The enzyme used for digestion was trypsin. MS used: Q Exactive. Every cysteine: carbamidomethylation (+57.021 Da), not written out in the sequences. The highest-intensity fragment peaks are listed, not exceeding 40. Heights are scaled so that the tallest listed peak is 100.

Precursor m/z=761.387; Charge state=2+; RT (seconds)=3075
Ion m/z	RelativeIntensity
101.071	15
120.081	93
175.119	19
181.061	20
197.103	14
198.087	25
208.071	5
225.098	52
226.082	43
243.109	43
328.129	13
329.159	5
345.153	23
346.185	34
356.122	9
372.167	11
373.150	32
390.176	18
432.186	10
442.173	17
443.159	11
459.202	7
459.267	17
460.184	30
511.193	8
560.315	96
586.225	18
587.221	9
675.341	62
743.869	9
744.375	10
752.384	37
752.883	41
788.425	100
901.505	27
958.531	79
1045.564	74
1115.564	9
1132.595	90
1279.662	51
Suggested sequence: QNFSTGIVDTIGNR
Certainty: 95%
Formula: C64H104N20O23
Calculated mass: 1520.7583 Da
Explained intensity: 68%
Bonds covered: 8 of 13
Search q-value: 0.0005
Precursor neutral mass: 1520.759 Da
Order taken from the database: Q1-N2, T5-V8, G12-N13
Fragment ions: 101.071 a1; 120.081 Imm-F; 175.119 y1; 225.098 b2-H2O; 226.082 b2-NH3; 243.109 b2; 329.159 y3-NH3; 346.185 y3; 372.167 b3-H2O; 373.150 b3-NH3; 390.176 b3; 459.202 b4-H2O; 459.267 y4; 460.184 b4-NH3; 560.315 y5; 675.341 y6; 752.384 precursor-H2O(2+); 752.883 precursor-H2O(2+) 13C; 1045.564 y10; 1115.564 y11-NH3; 1132.595 y11; 1279.662 y12